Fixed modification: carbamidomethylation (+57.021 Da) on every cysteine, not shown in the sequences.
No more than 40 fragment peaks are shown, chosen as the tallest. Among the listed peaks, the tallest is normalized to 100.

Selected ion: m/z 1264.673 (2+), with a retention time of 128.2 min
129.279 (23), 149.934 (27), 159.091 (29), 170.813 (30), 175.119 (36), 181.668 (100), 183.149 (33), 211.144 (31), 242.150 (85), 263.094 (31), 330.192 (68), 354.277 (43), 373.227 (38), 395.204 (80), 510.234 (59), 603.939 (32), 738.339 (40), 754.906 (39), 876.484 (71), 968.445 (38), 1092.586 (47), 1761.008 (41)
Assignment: ALGISADPIAATNQLIQLLDDYGR
Confidence: probable, 90%
Molecular formula: C111H182N30O37; Matched intensity: 34%; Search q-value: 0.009; Species: Mycobacterium tuberculosis; Observed mass: 2527.331 Da; Stretches of unproven order: A1-G3, I4-L15, I16-L18, L19-D20, Y22-G23
Explained peaks: 175.119 y1; 395.204 y3; 510.234 y4; 738.339 y6; 1092.586 y9; 242.150 b3

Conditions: Organism: Mycobacterium tuberculosis H37Rv. For digestion, trypsin was used. MS instrument: Orbitrap Eclipse.